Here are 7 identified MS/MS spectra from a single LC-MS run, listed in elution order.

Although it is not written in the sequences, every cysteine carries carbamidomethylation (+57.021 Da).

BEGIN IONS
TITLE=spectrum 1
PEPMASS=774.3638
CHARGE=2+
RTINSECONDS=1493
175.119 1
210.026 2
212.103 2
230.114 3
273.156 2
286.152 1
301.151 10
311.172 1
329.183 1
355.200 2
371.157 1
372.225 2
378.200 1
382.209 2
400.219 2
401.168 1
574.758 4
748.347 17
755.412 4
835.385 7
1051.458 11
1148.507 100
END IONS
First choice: ASAAVPSESPSADSSGK [fairly high]
Mods: none | Measured neutral mass: 1546.713 Da | Residues the ladder does not order: A1-A3, S7-E8, P10-D13, S14-K17
Marked peaks: 212.103 (b3-H2O), 230.114 (b3), 273.156 (y3-H2O), 301.151 (b4), 329.183 (internal SAAV), 355.200 (internal AVPS), 371.157 (internal PSAD), 372.225 (a5), 378.200 (y4), 382.209 (b5-H2O), 400.219 (b5), 401.168 (internal PSES), 574.758 (y12^2), 748.347 (y8), 835.385 (y9), 1051.458 (y11), 1148.507 (y12)

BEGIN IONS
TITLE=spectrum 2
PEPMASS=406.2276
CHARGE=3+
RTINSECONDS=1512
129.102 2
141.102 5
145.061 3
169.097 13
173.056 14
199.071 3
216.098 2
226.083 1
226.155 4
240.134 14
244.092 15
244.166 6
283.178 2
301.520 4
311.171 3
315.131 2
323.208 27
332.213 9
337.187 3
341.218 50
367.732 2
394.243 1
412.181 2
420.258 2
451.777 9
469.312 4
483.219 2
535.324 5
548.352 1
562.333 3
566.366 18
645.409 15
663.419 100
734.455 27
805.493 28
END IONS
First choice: DGAAPAAPPKPPK [high]
Mods: none | Measured neutral mass: 1215.661 Da | Residues the ladder does not order: D1-G2, P12-K13
Marked peaks: 129.102 (y1-H2O), 141.102 (internal AP-CO), 145.061 (a2), 169.097 (internal AP), 173.056 (b2), 216.098 (a3), 226.083 (b3-H2O), 226.155 (y2-H2O), 240.134 (internal AAP), 244.092 (b3), 244.166 (y2), 311.171 (internal AAPA), 315.131 (b4), 323.208 (y3-H2O), 332.213 (y6^2), 337.187 (internal PAAP), 341.218 (y3), 367.732 (y7^2), 394.243 (internal APPK), 412.181 (b5), 420.258 (internal PPKP), 451.777 (y9^2), 469.312 (y4), 483.219 (b6), 562.333 (internal PAAPPK), 566.366 (y5), 663.419 (y6), 734.455 (y7), 805.493 (y8)

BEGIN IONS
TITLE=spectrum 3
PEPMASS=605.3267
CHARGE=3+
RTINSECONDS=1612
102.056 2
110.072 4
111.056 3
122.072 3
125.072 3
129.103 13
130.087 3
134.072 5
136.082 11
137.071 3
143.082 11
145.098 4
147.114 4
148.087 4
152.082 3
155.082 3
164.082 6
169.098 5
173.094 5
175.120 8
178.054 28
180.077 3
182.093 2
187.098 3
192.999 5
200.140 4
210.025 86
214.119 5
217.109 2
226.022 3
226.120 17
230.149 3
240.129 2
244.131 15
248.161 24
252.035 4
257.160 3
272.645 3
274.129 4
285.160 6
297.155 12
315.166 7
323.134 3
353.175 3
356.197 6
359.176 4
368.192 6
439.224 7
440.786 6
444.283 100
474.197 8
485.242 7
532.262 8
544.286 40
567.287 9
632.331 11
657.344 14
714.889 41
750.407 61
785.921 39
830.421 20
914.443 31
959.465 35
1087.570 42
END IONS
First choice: AATAAAAAKKEAEADPVTK [high]
Mods: none | Measured neutral mass: 1812.958 Da | Residues the ladder does not order: A6-K9, A12-D15, P16-V17
Marked peaks: 102.056 (imm(E)), 125.072 (b2-H2O), 129.103 (y1-H2O), 130.087 (y1-NH3), 143.082 (b2), 145.098 (internal AT-CO), 147.114 (y1), 155.082 (internal AT-H2O), 173.094 (internal AT), 200.140 (internal AK), 214.119 (internal AAA), 226.120 (b3-H2O), 230.149 (y2-H2O), 244.131 (b3), 248.161 (y2), 297.155 (b4-H2O), 315.166 (b4), 368.192 (b5-H2O), 439.224 (b6-H2O), 444.283 (y4), 544.286 (y10^2), 714.889 (y14^2), 750.407 (y15^2), 785.921 (y16^2), 830.421 (y8), 959.465 (y9), 1087.570 (y10)

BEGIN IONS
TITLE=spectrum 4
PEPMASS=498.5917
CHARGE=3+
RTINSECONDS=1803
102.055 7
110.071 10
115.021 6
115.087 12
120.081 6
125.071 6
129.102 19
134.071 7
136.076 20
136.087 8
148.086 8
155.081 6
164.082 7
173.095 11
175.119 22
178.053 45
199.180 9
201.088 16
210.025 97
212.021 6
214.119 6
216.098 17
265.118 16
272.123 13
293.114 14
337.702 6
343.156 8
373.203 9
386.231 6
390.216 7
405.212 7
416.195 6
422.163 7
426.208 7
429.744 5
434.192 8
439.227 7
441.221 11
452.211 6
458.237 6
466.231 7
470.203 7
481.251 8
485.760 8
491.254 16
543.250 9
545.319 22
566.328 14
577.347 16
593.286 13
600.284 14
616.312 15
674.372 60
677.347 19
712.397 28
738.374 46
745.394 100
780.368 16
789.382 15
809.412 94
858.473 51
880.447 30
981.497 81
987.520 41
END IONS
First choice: AAAEAVTAAGDAKYGK [fairly high]
Mods: none | Measured neutral mass: 1492.753 Da | Residues the ladder does not order: A5-V6, G10-D11, A12-K16
Marked peaks: 102.055 (imm(E)), 115.087 (a2), 125.071 (b2-H2O), 129.102 (y1-H2O), 136.076 (imm(Y)), 214.119 (b3), 272.123 (internal AAE), 343.156 (b4), 405.212 (y8^2), 491.254 (y10^2), 566.328 (y5), 738.374 (y7), 809.412 (y8), 880.447 (y9), 981.497 (y10)

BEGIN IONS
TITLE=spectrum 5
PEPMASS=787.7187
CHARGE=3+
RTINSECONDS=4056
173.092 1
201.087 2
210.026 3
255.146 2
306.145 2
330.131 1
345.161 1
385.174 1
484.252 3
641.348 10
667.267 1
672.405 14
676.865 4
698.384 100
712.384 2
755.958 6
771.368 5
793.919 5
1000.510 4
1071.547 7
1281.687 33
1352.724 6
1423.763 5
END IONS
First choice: AEETCLAYAAPLATKATDHAEK [fairly high]
Mods: only the fixed ones | Measured neutral mass: 2360.134 Da | Residues the ladder does not order: A1-E2, T4-A7, P11-L12, T14-K15, A16-D18, H19-K22
Marked peaks: 173.092 (a2), 201.087 (b2), 306.145 (internal AYA), 330.131 (b3), 345.161 (internal CLA), 484.252 (y4), 641.348 (y12^2), 676.865 (y13^2), 712.384 (y14^2), 771.368 (y7), 793.919 (y15^2), 1000.510 (y9), 1071.547 (y10), 1281.687 (y12), 1352.724 (y13), 1423.763 (y14)

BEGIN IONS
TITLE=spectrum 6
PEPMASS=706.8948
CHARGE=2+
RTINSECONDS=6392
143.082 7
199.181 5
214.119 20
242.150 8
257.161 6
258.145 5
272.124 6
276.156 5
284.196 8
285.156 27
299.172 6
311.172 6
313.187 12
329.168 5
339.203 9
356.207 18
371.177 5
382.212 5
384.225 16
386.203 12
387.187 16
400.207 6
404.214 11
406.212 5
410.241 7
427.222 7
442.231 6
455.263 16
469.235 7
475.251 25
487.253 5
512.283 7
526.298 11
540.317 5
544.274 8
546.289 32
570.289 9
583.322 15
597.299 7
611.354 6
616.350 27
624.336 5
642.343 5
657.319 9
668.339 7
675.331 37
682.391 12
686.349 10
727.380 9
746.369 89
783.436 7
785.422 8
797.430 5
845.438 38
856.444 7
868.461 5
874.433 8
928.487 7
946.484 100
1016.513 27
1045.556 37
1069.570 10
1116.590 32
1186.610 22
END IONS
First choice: LLGLAAEEPLCVK [fairly high]
Mods: only the fixed ones | Measured neutral mass: 1411.775 Da | Residues the ladder does not order: P9-L10, C11-K13
Marked peaks: 199.181 (a2), 284.196 (b3), 406.212 (y3), 616.350 (y5), 727.380 (y6-H2O), 797.430 (b8), 874.433 (y7), 1016.513 (y9), 1186.610 (y11)

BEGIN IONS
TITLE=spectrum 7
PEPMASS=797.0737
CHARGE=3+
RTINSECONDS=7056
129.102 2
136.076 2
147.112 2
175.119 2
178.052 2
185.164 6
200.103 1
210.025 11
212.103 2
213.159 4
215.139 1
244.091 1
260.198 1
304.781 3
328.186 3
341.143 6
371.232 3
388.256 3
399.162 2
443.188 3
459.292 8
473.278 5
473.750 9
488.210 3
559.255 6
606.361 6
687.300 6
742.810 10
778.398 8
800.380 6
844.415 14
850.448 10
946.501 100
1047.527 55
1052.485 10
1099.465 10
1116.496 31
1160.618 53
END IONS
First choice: LVDAANAM[Oxidation]DQAIITPNEFAQIK [high]
Mods: oxidation on M8 | Measured neutral mass: 2388.199 Da | Residues the ladder does not order: L1-V2, A4-A11, P15-E17
Marked peaks: 129.102 (y1-H2O), 147.112 (y1), 185.164 (a2), 200.103 (internal QA), 212.103 (internal PN), 213.159 (b2), 215.139 (internal IT), 244.091 (internal DQ), 260.198 (y2), 328.186 (b3), 341.143 (internal PNE), 371.232 (y3-NH3), 388.256 (y3), 459.292 (y4), 473.750 (y8^2), 488.210 (internal PNEF), 606.361 (y5), 946.501 (y8), 1047.527 (y9), 1099.465 (b11-NH3), 1116.496 (b11), 1160.618 (y10)

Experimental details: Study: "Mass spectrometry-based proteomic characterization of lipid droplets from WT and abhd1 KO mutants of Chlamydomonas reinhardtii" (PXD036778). The sample material stems from Chlamydomonas reinhardtii. The sample: material: isolated lipid droplets; treatment: nitrogen starvation; genotype: wild type. Digested with trypsin. For these measurements the instrument was Q Exactive HF.